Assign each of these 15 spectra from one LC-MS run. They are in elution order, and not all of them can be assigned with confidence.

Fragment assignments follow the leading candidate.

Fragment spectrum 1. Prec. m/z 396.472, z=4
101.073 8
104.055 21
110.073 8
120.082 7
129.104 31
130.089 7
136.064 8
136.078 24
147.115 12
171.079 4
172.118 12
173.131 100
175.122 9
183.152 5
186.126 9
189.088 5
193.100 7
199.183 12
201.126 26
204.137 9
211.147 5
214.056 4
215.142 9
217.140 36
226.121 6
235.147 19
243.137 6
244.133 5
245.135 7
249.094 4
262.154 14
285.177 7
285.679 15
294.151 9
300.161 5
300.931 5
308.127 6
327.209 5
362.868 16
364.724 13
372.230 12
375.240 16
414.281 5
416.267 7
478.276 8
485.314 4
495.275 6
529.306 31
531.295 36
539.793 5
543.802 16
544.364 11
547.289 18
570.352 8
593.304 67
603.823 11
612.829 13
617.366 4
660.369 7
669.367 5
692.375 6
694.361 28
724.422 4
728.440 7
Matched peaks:
ion	m/z
y1	147.115
y6	724.422
y10^2+	612.829
y11^2+	669.367
b2	245.135
y1-18	129.104
y1-17	130.089
y2-17	201.126
y9-17^2+	539.793
y10-18^2+	603.823
y11-18^2+	660.369
a2	217.140
imm Q	101.073
imm M	104.055
imm H	110.073
Peptide: MIIEQDKHIQQAK isolated at M+1
Match confidence: tentative, 60%

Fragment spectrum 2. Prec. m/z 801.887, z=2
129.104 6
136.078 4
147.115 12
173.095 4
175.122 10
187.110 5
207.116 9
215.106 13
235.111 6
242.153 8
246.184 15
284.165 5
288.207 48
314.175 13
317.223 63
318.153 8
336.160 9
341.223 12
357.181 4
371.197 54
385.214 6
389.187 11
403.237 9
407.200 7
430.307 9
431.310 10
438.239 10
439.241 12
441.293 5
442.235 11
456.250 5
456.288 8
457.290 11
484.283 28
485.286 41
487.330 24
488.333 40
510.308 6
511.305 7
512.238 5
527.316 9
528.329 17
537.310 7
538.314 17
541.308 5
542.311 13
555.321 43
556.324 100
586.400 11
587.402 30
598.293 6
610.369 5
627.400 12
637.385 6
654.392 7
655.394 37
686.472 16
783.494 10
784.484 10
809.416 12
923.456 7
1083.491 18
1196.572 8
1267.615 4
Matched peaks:
ion	m/z
y1	147.115
y4	512.238
y7	809.416
y8	923.456
y9	1083.491
y10	1196.572
y11	1267.615
b2	235.111
b3	336.160
b4	407.200
y1-18	129.104
b3-18	318.153
b4-18	389.187
a2	207.116
imm Y	136.078
Peptide: AYTAIC[+57.0215]NPTVN[+0.9840]SYK
Match confidence: fairly confident, 85%
Mods: carbamidomethylation on C6 and deamidation on N11

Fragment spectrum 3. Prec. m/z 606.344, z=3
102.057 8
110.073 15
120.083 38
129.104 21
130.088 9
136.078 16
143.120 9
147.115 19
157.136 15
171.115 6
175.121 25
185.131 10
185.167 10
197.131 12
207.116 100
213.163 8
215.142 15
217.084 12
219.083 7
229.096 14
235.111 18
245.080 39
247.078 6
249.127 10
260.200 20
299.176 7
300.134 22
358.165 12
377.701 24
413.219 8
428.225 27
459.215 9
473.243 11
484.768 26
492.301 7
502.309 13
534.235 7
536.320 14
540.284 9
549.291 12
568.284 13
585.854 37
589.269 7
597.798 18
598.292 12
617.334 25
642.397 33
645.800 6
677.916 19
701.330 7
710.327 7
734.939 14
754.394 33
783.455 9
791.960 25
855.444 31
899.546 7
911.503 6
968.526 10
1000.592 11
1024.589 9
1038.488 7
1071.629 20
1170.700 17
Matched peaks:
ion	m/z
y1	147.115
y2	260.200
y8	899.546
y9	1000.592
y10	1071.629
y10^2+	536.320
y11	1170.700
y11^2+	585.854
y12^2+	642.397
y13^2+	677.916
y14^2+	734.939
y15^2+	791.960
b2	235.111
b5	534.235
y1-18	129.104
y1-17	130.088
a2	207.116
int(NAI)	299.176
int(NNA)	300.134
int(NNAI)	413.219
imm E	102.057
imm F	120.083
Peptide: SFNNAIVATGSRPIEIK
Match confidence: confident, 99%
Mods: none

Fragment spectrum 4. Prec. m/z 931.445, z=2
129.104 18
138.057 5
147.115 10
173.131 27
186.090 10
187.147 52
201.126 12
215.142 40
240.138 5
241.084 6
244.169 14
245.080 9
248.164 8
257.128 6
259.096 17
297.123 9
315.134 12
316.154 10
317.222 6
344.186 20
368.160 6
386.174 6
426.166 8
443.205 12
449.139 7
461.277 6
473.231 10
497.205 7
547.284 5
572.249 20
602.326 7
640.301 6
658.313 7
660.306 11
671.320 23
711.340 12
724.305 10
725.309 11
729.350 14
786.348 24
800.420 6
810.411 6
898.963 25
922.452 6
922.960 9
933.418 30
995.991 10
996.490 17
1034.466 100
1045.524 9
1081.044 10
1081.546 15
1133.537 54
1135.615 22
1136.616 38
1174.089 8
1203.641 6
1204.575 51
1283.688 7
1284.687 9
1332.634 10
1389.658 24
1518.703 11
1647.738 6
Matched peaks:
ion	m/z
y4	443.205
y5	572.249
y6	671.320
y7	786.348
y8	933.418
y9	1034.466
y10	1133.537
y11	1204.575
y12	1332.634
y13	1389.658
y14	1518.703
y15	1647.738
b2	215.142
b3	344.186
b4	473.231
b6	658.313
b7	729.350
b6-18	640.301
b7-18	711.340
b8-18	810.411
a2	187.147
int(VT-28)	173.131
int(GQ)	186.090
int(VT)	201.126
int(EE-18)	241.084
int(GQA)	257.128
int(EE)	259.096
int(EGQ-18)	297.123
int(EGQ)	315.134
int(EGQA)	386.174
Peptide: TLEEGQAVTFDVED[-18.0106]GNR
Match confidence: leaning, 80%

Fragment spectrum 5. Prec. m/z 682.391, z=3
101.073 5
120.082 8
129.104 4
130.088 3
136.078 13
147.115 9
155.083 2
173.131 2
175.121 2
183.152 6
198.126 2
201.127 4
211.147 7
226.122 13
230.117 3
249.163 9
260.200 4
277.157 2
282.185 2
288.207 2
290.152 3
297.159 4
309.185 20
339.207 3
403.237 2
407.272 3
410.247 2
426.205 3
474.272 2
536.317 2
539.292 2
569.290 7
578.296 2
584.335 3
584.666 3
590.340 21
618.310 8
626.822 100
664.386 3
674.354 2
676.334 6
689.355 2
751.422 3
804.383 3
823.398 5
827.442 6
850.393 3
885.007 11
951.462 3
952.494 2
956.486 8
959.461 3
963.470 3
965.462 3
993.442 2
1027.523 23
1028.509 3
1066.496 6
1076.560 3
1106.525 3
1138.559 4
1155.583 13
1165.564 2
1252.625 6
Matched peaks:
ion	m/z
y1	175.121
y2	288.207
y13^2+	751.422
y16^2+	885.007
y16^3+	590.340
b2	277.157
b10-17	1076.560
a2	249.163
imm Q	101.073
imm Y	136.078
Peptide: YIPGIGHNLQEHSVVLIR
Match confidence: tentative, 40%

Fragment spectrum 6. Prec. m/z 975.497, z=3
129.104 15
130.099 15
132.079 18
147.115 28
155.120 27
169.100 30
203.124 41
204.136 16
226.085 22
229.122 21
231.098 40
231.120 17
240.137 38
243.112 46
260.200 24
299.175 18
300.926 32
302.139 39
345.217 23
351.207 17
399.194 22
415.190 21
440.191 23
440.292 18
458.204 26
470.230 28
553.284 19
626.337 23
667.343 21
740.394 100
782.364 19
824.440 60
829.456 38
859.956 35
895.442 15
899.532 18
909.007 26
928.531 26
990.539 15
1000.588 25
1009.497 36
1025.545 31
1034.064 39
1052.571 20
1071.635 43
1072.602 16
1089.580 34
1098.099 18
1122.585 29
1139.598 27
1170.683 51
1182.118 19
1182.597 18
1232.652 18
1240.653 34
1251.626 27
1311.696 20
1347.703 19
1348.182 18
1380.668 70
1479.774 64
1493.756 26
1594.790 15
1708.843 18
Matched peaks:
ion	m/z
y1	147.115
y2	260.200
y8	899.532
y9	1000.588
y10	1071.635
y11	1170.683
y17^2+	909.007
y18^2+	990.539
y19^2+	1034.064
y20^2+	1098.099
y22^2+	1182.118
y23^2+	1232.652
y25^2+	1347.703
b2	231.120
y1-18	129.104
y19-17^2+	1025.545
y20-17^2+	1089.580
b26-18^2+	1380.668
a2	203.124
int(NAI)	299.175
Peptide: VMTETN[-17.0265]AQSYSFNNAIVATGSRPIEIK
Match confidence: doubtful, 20%
Competing matches: VMTETNAQ[-17.0265]SYSFNNAIVATGSRPIEIK (doubtful, 20%)

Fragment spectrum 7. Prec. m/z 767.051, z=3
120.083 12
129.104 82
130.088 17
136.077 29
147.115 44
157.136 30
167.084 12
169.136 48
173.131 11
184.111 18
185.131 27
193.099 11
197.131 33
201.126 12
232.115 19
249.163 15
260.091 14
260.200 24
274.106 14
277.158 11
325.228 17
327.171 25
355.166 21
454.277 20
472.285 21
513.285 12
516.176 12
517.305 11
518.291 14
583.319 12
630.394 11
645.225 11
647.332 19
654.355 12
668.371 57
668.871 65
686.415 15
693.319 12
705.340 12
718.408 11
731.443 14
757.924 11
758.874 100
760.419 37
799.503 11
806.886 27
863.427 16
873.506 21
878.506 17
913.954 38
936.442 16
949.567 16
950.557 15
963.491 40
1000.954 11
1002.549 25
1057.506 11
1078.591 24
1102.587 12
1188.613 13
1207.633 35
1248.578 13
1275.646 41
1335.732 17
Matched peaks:
ion	m/z
y1	147.115
y11	1248.578
y12^2+	693.319
y15^2+	806.886
y16^2+	863.427
y17^2+	913.954
y18^2+	963.491
b3	260.091
y1-18	129.104
y1-17	130.088
b4-18	355.166
b7-18	668.371
Peptide: GDSIVTIGGLHGEIDEINESDK isolated at M+1
Match confidence: fairly confident, 90%
Mods: none

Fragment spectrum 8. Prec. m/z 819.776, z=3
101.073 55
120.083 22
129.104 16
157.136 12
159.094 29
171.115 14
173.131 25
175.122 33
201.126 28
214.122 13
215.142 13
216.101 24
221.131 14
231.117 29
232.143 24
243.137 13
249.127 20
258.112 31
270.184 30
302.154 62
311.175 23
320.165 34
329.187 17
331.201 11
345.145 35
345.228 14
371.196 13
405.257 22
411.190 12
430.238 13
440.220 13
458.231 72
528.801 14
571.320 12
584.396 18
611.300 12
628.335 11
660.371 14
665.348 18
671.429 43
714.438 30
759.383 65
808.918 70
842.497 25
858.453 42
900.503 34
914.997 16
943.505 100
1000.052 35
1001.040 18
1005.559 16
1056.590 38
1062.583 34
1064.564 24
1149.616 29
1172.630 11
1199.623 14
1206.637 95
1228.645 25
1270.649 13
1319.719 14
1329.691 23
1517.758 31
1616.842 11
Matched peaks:
ion	m/z
y1	175.122
y5	584.396
y6	671.429
y8	900.503
y10	1056.590
y10^2+	528.801
y12	1228.645
y13	1329.691
y13^2+	665.348
y15	1517.758
y15^2+	759.383
y16	1616.842
y16^2+	808.918
y17^2+	858.453
y18^2+	914.997
y19^2+	943.505
y20^2+	1000.052
y21^2+	1064.564
b2	201.126
b3	329.187
b4	458.231
b5	571.320
b6	628.335
b3-18	311.175
b4-18	440.220
a2	173.131
a4	430.238
int(IG)	171.115
int(VN)	214.122
int(EI-28)	215.142
int(SQ)	216.101
int(EI)	243.137
int(QE)	258.112
int(GLV)	270.184
int(SQE)	345.145
int(QEI)	371.196
imm Q	101.073
Peptide: LSQEIGLVVGMTGDGVNDSPALKR isolated at M+1
Match confidence: confident, 99%
Mods: none

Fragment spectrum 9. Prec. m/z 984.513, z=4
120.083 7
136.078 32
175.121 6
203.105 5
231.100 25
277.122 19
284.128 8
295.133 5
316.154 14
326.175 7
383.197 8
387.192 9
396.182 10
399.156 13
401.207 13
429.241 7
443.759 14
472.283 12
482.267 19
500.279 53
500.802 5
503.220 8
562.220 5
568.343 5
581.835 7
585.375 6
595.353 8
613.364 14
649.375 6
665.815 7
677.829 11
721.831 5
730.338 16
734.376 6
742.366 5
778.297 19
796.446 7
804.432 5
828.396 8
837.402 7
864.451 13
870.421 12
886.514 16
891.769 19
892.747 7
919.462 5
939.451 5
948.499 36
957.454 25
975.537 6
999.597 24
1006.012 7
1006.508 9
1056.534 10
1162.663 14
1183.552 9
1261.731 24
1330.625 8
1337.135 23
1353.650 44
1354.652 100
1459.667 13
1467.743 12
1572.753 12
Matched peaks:
ion	m/z
y1	175.121
y7	804.432
y8	919.462
y16^2+	864.451
y18^2+	948.499
y19^2+	1006.012
y20^2+	1056.534
y25^2+	1337.135
y25^3+	891.769
b9	886.514
b9^2+	443.759
b10	999.597
b11	1162.663
b11^2+	581.835
b12	1261.731
int(PAD)	284.128
int(VPAD)	383.197
int(PADD)	399.156
int(LDAT)	401.207
int(PADDY)	562.220
imm F	120.083
imm Y	136.078
y19^2+ isotope	1006.508
Peptide: KGSITSIQAIYVPADDYTDPAPATAFAHLDATTNLER isolated at M+1
Match confidence: fairly confident, 90%
Mods: none

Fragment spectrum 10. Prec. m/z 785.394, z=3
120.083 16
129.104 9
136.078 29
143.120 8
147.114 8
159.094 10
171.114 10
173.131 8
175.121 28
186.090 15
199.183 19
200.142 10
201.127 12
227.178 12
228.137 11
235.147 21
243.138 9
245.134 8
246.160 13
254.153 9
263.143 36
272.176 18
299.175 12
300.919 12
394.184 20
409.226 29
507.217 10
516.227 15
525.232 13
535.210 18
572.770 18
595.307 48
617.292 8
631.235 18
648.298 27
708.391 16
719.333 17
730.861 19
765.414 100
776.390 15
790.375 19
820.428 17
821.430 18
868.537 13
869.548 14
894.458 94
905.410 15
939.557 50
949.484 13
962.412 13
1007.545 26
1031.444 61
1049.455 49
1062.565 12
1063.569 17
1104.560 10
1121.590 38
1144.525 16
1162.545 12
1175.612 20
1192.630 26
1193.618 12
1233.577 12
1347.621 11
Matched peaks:
ion	m/z
y1	175.121
y2	246.160
y3	409.226
y4	595.307
y5	708.391
y6	765.414
y7	894.458
y8	1007.545
y9	1121.590
y10	1192.630
b5	535.210
b6	648.298
b7	719.333
b8	790.375
b9	905.410
b10	962.412
b11	1049.455
b11^2+	525.232
b12	1162.545
b13	1233.577
b13^2+	617.292
b14	1347.621
b15^2+	730.861
y9-17	1104.560
y10-17	1175.612
b11-18	1031.444
b11-18^2+	516.227
b12-18	1144.525
b12-18^2+	572.770
a5	507.217
int(GL-28)	143.120
int(GL)	171.114
int(SI-28)	173.131
int(AN)	186.090
int(NL-28)	200.142
int(SI)	201.127
int(NL)	228.137
int(LE)	243.138
int(IAN)	299.175
imm Y	136.078
imm W	159.094
Peptide: N[-17.0265]GWGHIAADGSIANLEGLWYAR
Match confidence: leaning, 70%

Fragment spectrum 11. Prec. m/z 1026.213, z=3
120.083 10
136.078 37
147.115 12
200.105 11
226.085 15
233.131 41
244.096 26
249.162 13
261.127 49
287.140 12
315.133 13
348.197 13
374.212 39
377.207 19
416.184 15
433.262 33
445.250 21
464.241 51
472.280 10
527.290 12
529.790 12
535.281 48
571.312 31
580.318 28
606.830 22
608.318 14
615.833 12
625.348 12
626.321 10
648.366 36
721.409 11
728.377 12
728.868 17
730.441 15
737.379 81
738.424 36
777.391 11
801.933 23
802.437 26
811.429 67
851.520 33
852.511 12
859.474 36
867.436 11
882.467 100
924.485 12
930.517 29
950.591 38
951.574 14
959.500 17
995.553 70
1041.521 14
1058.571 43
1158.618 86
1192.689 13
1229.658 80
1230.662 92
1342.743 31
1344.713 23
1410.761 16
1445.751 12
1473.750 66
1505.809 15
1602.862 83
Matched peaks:
ion	m/z
y1	147.115
y3	377.207
y4	464.241
y5	535.281
y6	648.366
y7	811.429
y8	882.467
y9	995.553
y10	1158.618
y11	1229.658
y12	1342.743
y13	1505.809
y14	1602.862
y14^2+	801.933
b3	433.262
b6	730.441
b7	859.474
b8	930.517
b9	1058.571
b9^2+	529.790
b10^2+	580.318
b11	1230.662
b11^2+	615.833
b12	1344.713
b13	1473.750
b13^2+	737.379
b15^2+	867.436
b17^2+	959.500
b10-18^2+	571.312
b11-18^2+	606.830
b13-18^2+	728.377
b13-17^2+	728.868
b14-17^2+	777.391
a2	249.162
a13	1445.751
int(AQ)	200.105
int(NE-18)	226.085
int(PY-28)	233.131
int(NE)	244.096
int(PY)	261.127
int(TAN)	287.140
int(ANE)	315.133
int(YLA)	348.197
int(PYL)	374.212
int(TANE)	416.184
int(PYLA)	445.250
int(PYLAY)	608.318
int(PSIEAQ)	626.321
imm Y	136.078
y14^2+ isotope	802.437
Peptide: YLRPSIEAQTANEPYLAYLAYLASTEK isolated at M+1
Match confidence: confident, 99%
Mods: none

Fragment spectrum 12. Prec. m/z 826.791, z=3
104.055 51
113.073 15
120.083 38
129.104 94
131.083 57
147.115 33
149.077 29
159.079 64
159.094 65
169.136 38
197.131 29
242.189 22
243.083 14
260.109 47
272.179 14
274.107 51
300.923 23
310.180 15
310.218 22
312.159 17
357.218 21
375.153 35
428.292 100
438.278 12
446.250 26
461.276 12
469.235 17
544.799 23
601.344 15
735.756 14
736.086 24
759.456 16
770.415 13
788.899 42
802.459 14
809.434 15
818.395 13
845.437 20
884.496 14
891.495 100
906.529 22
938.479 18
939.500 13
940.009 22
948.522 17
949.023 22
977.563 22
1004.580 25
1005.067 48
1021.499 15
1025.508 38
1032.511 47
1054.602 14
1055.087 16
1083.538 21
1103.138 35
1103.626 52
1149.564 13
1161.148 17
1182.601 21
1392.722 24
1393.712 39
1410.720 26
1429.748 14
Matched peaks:
ion	m/z
y1	147.115
y2	310.180
y7	891.495
y7^2+	446.250
y8	1004.580
y15^2+	884.496
y16^2+	948.522
y17^2+	1005.067
y18^2+	1054.602
y19^3+	735.756
b2	159.079
b3	274.107
y1-18	129.104
y16-17^2+	940.009
a2	131.083
int(PVL)	310.218
int(DPV)	312.159
int(PVLQ)	438.278
int(PLEE)	469.235
y19^3+ isotope	736.086
y16^2+ isotope	949.023
Peptide: SADPVLQIAAHEEIIPLEELYK
Match confidence: fairly confident, 90%
Mods: none

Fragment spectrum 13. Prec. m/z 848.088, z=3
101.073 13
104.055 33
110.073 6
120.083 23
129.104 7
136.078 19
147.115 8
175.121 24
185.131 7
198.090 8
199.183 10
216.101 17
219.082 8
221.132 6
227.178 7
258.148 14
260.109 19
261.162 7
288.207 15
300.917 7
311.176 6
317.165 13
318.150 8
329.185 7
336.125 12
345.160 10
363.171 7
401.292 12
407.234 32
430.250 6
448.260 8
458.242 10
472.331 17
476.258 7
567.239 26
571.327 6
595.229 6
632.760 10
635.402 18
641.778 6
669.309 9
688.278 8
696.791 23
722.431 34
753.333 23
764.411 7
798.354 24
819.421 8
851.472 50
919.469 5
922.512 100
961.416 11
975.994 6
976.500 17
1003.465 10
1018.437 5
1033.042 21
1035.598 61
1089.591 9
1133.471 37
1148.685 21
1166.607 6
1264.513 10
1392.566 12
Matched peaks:
ion	m/z
y1	175.121
y2	288.207
y3	401.292
y4	472.331
y5	635.402
y6	722.431
y7	851.472
y8	922.512
y9	1035.598
y10	1148.685
b6	669.309
b7	798.354
b8	961.416
b9	1018.437
b10	1133.471
b10^2+	567.239
b11	1264.513
b11^2+	632.760
b12	1392.566
b12^2+	696.791
b13^2+	753.333
b12-17^2+	688.278
int(IA)	185.131
int(LI-28)	199.183
int(LI)	227.178
int(MQ)	260.109
int(YGD)	336.125
imm Q	101.073
imm M	104.055
imm H	110.073
imm Y	136.078
Peptide: M[+15.9949]VHN[+0.9840]GIEYGDMQLIAESYALLR isolated at M+2
Match confidence: fairly confident, 90%
Mods: oxidation on M1 and deamidation on N4

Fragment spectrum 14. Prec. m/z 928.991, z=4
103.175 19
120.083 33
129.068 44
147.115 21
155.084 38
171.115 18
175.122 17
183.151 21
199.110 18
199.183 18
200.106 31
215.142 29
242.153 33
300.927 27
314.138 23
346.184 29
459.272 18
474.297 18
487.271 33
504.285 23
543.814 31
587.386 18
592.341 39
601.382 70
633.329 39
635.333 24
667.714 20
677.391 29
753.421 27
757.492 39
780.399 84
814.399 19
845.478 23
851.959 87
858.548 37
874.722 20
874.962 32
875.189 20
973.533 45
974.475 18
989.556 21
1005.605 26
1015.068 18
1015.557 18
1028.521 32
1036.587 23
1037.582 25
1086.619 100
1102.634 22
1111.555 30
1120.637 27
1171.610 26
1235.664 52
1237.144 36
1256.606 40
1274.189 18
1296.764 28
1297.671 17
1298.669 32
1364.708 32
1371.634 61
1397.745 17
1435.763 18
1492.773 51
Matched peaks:
ion	m/z
y1	175.122
y4	504.285
y5	633.329
y6	780.399
y8	1028.521
y11	1256.606
y12	1371.634
y22^2+	1237.144
y32^3+	1171.610
b2	129.068
b3	200.106
b9	814.399
int(PTD)	314.138
imm F	120.083
Peptide: AGAPTDSTIQALLPHLDKGDILIDGGNTFFEDTIR isolated at M+1
Match confidence: fairly confident, 90%
Mods: none

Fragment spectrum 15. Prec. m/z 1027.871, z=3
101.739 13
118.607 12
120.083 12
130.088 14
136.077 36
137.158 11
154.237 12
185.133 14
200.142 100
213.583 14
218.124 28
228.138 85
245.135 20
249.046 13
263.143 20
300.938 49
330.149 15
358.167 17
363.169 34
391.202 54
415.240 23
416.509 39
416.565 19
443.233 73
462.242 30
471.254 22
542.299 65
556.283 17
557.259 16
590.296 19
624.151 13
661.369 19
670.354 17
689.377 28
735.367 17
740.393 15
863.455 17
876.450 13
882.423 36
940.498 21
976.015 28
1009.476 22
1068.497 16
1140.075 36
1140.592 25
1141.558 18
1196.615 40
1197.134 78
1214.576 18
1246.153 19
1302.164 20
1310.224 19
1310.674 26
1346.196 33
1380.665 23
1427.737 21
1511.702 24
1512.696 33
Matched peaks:
ion	m/z
y7	735.367
y8	863.455
y23^2+	1140.075
y24^2+	1196.615
y25^2+	1246.153
b2	228.138
b3	391.202
b4	462.242
b5	590.296
b6	689.377
y1-17	130.088
a2	200.142
a6	661.369
int(YAQ)	363.169
imm Y	136.077
Peptide: NIYAQVIDDVAGVTLASASTLDKEVSGESK isolated at M+1
Match confidence: fairly confident, 85%
Mods: none

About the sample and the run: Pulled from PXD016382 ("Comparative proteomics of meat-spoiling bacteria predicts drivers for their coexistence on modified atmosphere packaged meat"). Recorded for this sample: material: bacterial cells; medium: meat simulation medium; time: exponential growth phase. Proteins were digested with trypsin. Instrument = Q Exactive HF-X; fragmentation = HCD.